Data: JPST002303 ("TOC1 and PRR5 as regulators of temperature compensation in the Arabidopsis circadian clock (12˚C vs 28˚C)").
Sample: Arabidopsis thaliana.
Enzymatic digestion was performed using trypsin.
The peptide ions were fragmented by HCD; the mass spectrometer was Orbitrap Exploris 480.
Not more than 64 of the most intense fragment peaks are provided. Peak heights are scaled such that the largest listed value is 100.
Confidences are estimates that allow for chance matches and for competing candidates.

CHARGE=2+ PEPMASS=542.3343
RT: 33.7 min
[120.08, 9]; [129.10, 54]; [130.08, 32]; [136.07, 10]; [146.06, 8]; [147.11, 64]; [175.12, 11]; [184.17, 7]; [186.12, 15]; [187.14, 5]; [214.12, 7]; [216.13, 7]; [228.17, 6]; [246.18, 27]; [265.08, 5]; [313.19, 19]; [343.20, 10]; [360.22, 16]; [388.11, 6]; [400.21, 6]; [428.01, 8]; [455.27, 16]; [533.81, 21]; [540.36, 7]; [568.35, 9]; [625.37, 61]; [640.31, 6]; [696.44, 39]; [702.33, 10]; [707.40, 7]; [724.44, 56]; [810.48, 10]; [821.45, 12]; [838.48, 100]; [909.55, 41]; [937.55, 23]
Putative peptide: RALNLGVNVK 99%
PTMs: none
Theoretical neutral mass: 1082.6560 Da
Precursor error: -1.8 ppm
Intensity explained: 86%
Cleavages seen: 6 of 9
Observed mass: 1082.654 Da
Order taken from the database: R1-N4
Matched peaks:
  129.10 y(1)-H2O
  130.08 y(1)-NH3
  147.11 y(1)
  186.12 int(VN-CO)
  214.12 int(VN)
  228.17 y(2)-H2O
  246.18 y(2)
  313.19 b(6)(2+)
  343.20 y(3)-NH3
  360.22 y(3)
  455.27 b(4)
  533.81 precursor-NH3(2+)
  568.35 b(5)
  625.37 b(6)
  696.44 a(7)
  707.40 b(7)-NH3
  724.44 b(7)
  810.48 a(8)
  821.45 b(8)-NH3
  838.48 b(8)
  909.55 a(9)
  937.55 b(9)